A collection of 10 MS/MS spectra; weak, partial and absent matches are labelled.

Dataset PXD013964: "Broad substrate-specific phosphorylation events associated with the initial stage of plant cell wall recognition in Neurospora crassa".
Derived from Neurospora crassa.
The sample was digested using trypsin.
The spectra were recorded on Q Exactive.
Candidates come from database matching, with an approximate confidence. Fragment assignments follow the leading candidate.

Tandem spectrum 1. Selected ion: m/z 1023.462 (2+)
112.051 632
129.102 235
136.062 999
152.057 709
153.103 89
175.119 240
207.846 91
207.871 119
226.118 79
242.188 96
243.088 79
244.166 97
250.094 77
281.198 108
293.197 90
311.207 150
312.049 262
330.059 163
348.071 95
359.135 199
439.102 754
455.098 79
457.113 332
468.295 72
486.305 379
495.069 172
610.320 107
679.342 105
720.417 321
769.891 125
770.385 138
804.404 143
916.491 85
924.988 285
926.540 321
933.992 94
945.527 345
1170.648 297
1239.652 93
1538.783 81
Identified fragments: no ion series assigned
Proposed sequence: unassigned

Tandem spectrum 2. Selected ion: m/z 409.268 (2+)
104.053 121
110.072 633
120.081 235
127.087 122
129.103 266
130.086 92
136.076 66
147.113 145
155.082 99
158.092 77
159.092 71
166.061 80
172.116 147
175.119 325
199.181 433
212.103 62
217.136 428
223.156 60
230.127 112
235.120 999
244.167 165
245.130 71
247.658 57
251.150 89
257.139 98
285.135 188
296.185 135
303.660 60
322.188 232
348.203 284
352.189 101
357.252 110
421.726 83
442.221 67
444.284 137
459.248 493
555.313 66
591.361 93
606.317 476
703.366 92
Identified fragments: no ion series assigned
Proposed sequence: unknown

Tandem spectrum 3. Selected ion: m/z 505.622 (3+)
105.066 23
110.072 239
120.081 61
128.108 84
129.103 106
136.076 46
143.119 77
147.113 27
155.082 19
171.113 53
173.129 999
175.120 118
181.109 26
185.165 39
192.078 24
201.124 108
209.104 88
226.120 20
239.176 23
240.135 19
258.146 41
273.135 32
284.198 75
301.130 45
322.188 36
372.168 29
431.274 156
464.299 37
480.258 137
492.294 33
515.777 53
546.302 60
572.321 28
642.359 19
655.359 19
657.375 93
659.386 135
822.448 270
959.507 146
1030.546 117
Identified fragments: no ion series assigned
Proposed sequence: not identified

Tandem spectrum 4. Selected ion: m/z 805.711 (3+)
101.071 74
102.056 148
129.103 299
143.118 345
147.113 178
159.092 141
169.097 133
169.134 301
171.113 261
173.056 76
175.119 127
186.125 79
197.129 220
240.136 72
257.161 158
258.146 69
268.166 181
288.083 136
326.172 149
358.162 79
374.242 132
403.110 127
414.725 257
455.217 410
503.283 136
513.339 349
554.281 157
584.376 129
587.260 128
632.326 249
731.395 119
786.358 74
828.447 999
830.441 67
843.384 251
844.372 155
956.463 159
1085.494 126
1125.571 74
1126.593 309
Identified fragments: no ion series assigned
Proposed sequence: no reliable match

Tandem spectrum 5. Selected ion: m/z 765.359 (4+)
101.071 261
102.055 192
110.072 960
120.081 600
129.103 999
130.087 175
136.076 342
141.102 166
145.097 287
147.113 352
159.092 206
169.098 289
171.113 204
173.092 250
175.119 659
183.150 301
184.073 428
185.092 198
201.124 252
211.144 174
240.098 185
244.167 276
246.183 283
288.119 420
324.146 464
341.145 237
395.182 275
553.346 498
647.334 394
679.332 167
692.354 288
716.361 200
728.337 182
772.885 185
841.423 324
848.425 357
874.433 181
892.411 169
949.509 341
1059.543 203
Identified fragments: no ion series assigned
Proposed sequence: no confident match

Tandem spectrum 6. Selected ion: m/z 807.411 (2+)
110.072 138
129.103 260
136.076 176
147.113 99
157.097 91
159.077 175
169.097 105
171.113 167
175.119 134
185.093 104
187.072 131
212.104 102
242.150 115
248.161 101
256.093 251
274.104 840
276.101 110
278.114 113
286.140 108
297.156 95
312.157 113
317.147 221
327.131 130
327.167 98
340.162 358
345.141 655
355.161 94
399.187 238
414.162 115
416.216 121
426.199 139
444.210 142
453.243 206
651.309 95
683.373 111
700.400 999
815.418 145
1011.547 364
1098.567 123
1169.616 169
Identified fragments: no ion series assigned
Proposed sequence: no peptide assigned

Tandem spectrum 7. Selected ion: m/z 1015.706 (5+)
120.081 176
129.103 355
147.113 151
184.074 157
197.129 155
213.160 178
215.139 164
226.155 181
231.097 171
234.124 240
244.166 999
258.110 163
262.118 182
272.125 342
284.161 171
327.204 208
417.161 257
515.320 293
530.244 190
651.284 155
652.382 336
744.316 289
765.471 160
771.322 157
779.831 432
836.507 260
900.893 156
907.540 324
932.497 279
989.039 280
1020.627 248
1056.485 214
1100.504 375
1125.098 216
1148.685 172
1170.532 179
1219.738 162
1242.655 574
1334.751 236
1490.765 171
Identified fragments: no ion series assigned
Proposed sequence: no peptide assigned

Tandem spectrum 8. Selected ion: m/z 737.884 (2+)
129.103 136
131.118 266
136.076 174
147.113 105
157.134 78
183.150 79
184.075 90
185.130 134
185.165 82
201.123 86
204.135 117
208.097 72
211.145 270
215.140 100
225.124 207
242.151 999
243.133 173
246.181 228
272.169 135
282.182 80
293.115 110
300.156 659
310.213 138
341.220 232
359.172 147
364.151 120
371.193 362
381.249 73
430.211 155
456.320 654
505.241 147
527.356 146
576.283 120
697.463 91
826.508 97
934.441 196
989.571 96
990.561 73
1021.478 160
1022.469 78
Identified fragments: no ion series assigned
Proposed sequence: not identified

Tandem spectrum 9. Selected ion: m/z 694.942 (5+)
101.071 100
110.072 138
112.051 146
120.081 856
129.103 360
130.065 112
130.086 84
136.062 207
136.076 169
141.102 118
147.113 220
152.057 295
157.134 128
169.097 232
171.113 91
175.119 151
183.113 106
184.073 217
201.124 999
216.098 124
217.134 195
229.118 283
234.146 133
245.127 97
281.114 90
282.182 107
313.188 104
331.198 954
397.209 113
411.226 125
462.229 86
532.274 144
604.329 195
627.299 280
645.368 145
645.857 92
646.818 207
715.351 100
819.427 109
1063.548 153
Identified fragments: no ion series assigned
Proposed sequence: unassigned

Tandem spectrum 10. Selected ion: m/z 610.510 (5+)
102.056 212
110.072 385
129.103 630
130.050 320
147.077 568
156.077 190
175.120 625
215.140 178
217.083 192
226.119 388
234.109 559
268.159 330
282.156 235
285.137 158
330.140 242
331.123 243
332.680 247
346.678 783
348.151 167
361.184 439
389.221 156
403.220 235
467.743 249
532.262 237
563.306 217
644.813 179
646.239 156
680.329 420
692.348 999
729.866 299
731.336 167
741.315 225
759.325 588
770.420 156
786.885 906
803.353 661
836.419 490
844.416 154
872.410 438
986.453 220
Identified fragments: no ion series assigned
Proposed sequence: unidentified